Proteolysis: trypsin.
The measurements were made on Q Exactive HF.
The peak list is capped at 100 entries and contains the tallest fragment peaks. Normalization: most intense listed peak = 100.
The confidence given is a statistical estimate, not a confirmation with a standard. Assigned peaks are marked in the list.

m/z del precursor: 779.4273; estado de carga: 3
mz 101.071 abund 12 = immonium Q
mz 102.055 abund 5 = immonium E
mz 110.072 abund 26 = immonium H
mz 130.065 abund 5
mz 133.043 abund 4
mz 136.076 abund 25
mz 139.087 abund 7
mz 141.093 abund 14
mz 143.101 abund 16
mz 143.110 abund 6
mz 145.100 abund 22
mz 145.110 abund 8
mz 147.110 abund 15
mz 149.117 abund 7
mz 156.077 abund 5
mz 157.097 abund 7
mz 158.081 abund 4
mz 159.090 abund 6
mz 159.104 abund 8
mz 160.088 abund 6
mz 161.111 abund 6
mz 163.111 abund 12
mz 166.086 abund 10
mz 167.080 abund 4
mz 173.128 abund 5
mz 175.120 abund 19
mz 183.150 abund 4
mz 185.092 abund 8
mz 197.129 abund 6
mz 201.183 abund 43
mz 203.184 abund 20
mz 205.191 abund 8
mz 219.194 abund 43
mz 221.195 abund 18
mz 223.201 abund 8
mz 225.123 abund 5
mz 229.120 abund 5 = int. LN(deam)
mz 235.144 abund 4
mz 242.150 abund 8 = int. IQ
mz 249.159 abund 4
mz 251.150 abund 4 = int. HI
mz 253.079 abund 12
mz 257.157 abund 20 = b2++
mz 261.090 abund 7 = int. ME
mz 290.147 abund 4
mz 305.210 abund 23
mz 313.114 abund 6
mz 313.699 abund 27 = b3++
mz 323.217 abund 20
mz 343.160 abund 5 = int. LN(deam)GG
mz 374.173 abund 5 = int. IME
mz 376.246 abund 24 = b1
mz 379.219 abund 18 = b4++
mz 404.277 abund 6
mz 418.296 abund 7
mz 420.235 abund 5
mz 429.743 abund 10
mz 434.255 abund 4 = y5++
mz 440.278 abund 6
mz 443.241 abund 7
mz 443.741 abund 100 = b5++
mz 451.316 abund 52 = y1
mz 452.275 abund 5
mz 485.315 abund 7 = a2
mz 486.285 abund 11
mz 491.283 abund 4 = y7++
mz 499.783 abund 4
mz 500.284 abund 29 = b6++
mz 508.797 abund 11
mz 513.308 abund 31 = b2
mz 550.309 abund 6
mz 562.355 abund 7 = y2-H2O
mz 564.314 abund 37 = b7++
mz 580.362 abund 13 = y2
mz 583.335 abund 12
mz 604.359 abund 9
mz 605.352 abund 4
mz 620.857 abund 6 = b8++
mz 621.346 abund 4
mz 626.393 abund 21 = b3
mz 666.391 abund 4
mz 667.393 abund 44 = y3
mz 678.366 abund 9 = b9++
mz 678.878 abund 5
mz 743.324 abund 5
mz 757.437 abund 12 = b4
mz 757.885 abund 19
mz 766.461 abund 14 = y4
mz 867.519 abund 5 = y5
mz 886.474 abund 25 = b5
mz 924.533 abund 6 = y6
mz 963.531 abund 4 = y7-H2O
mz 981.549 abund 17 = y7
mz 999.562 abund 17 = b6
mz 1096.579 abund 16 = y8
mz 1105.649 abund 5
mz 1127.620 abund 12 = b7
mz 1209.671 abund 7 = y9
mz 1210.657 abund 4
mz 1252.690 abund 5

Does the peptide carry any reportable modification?
Yes - an iTRAQ 8-plex tag on the N-terminus, deamidation on N9 and an iTRAQ 8-plex tag on K16.

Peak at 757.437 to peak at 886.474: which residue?
Delta = 129.037; match: glutamate (E) (residue mass 129.043).

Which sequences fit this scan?
(itraq8)-AHIMEIQLN(deam)GGTVSEK(itraq8), very strong

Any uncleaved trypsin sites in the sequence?
No missed cleavages.

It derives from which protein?
Ribosomal protein L3 (C7M84_022333, A0A3R7PW55), residues 178 to 193.